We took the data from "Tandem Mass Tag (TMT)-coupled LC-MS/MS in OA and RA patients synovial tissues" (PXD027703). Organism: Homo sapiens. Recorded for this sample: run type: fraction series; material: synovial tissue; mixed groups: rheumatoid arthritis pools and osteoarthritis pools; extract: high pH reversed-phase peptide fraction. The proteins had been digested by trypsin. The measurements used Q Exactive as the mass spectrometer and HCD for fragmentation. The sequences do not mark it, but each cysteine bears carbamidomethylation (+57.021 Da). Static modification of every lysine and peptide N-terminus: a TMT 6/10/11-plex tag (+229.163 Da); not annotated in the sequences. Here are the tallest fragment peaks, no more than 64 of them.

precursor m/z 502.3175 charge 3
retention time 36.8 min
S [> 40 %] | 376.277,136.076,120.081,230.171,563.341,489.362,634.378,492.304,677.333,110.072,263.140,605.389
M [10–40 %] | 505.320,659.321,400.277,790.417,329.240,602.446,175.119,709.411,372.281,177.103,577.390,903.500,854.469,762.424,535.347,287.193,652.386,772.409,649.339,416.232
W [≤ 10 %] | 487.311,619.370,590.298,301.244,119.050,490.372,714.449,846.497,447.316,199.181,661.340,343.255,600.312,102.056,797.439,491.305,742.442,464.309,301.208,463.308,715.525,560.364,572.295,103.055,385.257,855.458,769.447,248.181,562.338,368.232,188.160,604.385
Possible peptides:
#1 ADSSSILIIK, 99%
Elemental formula: C62[13C]8H123N13[15N]2O20 | Calculated mass: 1503.9278 Da | Precursor mass error: +1.9 ppm | Intensity explained: 33% | Bond coverage: 8 of 9 | Protein match: Titin (TTN, Q8WZ42) | Protein positions: 19877-19886 | Taxon: Homo sapiens | Precursor neutral mass: 1503.931 Da | Order taken from the database: none
Identified fragments: [(230.171, "cleaved tag"), (301.208, "b1+"), (376.277, "y1+"), (416.232, "b2+"), (489.362, "y2+"), (572.295, "b4-H2O+"), (590.298, "b4+"), (602.446, "y3+"), (649.339, "a5+"), (659.321, "b5-H2O+"), (677.333, "b5+"), (715.525, "y4+"), (762.424, "a6+"), (772.409, "b6-H2O+"), (790.417, "b6+"), (903.500, "b7+")]